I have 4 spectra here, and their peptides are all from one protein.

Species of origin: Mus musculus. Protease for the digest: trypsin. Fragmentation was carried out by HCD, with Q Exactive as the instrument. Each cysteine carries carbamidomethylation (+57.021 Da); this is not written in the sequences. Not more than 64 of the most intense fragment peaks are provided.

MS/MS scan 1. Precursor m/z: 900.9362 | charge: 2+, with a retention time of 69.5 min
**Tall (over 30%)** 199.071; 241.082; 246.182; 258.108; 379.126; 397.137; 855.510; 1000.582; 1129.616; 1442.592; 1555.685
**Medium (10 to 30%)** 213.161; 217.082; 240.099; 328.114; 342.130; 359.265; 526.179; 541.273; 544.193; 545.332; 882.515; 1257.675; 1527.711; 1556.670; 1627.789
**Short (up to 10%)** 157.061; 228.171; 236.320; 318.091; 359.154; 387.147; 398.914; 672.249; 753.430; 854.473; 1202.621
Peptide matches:
1) [Gln->pyro-Glu]-QESSEQETPTRGELVK (confidence 0.99)
Matched peaks:
246.182,y2
359.265,y3
545.332,y5
1000.582,y9
1129.616,y10
1257.675,y11
241.082,b2
328.114,b3
544.193,b5
672.249,b6
1442.592,b13
1555.685,b14
228.171,y2-H2O
882.515,y8-NH3
397.137,b4-H2O
526.179,b5-H2O
199.071,int(ES-H2O)
213.161,int(LV)
217.082,int(ES)
240.099,int(EQ-H2O)
258.108,int(EQ)
359.154,int(QET)
541.273,int(PTRGE)

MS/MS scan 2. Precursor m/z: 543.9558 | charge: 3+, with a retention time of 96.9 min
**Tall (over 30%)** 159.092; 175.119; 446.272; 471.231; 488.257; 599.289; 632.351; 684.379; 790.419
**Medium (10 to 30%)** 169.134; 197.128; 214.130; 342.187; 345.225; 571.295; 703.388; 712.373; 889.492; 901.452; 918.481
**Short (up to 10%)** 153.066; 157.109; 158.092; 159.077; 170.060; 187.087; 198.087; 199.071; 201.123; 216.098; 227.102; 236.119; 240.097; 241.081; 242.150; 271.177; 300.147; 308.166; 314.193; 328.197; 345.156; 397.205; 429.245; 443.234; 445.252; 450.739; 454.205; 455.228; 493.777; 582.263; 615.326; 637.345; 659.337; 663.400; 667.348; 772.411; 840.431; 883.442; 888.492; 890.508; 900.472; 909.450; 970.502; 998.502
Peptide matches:
1) RGQEQLQSAWTGLR (confidence 0.99)
Matched peaks:
175.119,y1
345.225,y3
446.272,y4
632.351,y5
703.388,y6
790.419,y7
918.481,y8
214.130,b2
342.187,b3
471.231,b4
236.119,b4^2
599.289,b5
300.147,b5^2
712.373,b6
840.431,b7
998.502,b9
157.109,y1-H2O
158.092,y1-NH3
271.177,y2-NH3
328.197,y3-NH3
429.245,y4-NH3
615.326,y5-NH3
308.166,y5-NH3^2
772.411,y7-H2O
900.472,y8-H2O
901.452,y8-NH3
450.739,y8-H2O^2
454.205,b4-NH3
582.263,b5-NH3
909.450,b8-H2O
455.228,b8-H2O^2
314.193,a3
443.234,a4
571.295,a5
684.379,a6
970.502,a9
159.077,int(SA)
198.087,int(QS-H2O)
216.098,int(QS)
242.150,int(QL)
345.156,int(SAW)
159.092,W immonium

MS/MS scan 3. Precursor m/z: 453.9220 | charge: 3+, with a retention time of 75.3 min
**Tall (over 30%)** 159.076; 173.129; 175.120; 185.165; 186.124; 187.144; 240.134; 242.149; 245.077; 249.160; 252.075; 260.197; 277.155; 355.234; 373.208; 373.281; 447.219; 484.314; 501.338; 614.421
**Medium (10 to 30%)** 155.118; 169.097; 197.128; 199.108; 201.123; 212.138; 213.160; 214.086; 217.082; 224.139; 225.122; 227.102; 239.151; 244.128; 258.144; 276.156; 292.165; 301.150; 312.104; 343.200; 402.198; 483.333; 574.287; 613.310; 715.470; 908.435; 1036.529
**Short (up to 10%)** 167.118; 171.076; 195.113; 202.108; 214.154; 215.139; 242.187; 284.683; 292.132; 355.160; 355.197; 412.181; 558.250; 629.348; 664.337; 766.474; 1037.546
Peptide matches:
1) GKDEQSTLQLLK (confidence 0.99)
Matched peaks:
260.197,y2
373.281,y3
187.144,y3^2
501.338,y4
614.421,y5
715.470,y6
186.124,b2
301.150,b3
558.250,b5
242.187,y2-H2O
484.314,y4-NH3
169.097,b2-NH3
412.181,b4-H2O
355.234,int(LQL)
Probable second peptide in the scan: GTVLYLQKDEYKPEK/4 at m/z 453.50, with b2 159.076, b3 258.144, y2 276.156, y3 373.208, y7 908.435, y8 1036.529

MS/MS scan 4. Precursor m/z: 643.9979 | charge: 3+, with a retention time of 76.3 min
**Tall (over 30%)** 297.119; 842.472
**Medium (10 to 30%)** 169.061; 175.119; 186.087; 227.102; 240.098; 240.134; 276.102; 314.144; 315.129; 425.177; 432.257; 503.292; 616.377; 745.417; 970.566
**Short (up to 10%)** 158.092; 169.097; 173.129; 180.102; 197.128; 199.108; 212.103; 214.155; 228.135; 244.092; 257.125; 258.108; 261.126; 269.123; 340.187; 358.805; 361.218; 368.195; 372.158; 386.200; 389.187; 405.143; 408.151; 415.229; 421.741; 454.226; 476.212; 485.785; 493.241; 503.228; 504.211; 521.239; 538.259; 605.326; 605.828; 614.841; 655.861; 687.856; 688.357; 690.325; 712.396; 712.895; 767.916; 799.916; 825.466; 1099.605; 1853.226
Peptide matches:
1) EGQQLM[Oxidation]QEKPELAASVR (confidence 0.99)
Matched peaks:
175.119,y1
361.218,y3
432.257,y4
503.292,y5
616.377,y6
745.417,y7
842.472,y8
421.741,y8^2
970.566,y9
485.785,y9^2
1099.605,y10
687.856,y12^2
315.129,b3
158.092,y1-NH3
415.229,y4-NH3
605.326,y11-H2O^2
605.828,y11-NH3^2
799.916,y14-NH3^2
169.061,b2-H2O
297.119,b3-H2O
425.177,b4-H2O
538.259,b5-H2O
186.087,int(GQ)
199.108,int(PE-CO)
227.102,int(PE)
240.098,int(QE-H2O)
257.125,int(QQ)
258.108,int(QE)
261.126,int(LM[Oxidation])
276.102,int(M[Oxidation]Q)
314.144,int(GQQ)
340.187,int(PEL)
368.195,int(QEK-H2O)
386.200,int(QEK)
389.187,int(QLM[Oxidation])
405.143,int(M[Oxidation]QE)
688.357,y12^2 M+1

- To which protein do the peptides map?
  Spectrin beta chain (Sptbn4, Q8VIE5).